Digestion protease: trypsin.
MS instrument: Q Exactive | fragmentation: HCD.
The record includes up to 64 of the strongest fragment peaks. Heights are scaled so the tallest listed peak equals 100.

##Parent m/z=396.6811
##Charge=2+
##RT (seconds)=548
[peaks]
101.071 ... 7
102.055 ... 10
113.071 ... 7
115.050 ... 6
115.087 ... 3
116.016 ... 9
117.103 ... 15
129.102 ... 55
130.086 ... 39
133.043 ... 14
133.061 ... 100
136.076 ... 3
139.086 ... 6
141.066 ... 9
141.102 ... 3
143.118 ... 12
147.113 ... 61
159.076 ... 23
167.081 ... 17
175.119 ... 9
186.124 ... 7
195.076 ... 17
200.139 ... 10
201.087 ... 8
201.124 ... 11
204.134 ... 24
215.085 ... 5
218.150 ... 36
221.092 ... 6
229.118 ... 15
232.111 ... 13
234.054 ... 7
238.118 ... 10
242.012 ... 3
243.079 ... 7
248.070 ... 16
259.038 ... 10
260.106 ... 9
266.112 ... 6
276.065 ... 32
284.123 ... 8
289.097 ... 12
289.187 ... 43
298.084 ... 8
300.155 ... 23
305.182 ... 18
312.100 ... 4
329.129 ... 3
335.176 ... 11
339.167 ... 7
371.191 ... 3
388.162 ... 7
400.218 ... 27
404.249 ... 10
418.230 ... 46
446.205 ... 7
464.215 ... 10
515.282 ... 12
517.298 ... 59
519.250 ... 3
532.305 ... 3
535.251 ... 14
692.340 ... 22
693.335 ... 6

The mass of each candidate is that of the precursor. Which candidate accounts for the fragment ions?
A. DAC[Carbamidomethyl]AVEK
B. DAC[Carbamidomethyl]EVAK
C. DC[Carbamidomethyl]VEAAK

Option: C; peptide: DC[Carbamidomethyl]VEAAK. Matched b and y ions stand at 2 for A, 3 for B and 7 for C.

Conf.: very high, 99%
What each peak is: 147.113 y1, 218.150 y2, 289.187 y3, 418.230 y4, 517.298 y5, 339.167 y6^2+, 276.065 b2, 129.102 y1-18, 130.086 y1-17, 200.139 y2-18, 201.124 y2-17, 400.218 y4-18, 248.070 a2, 300.155 internal-VEA, 371.191 internal-VEAA, 102.055 imm E, 133.043 imm C(cam)
Probable second peptide in the scan: VC[Carbamidomethyl]QVTGK [z=2] - 204.134 y2, 260.106 b2, 305.182 y3, 388.162 b3, 404.249 y4, 532.305 y5, 692.340 y6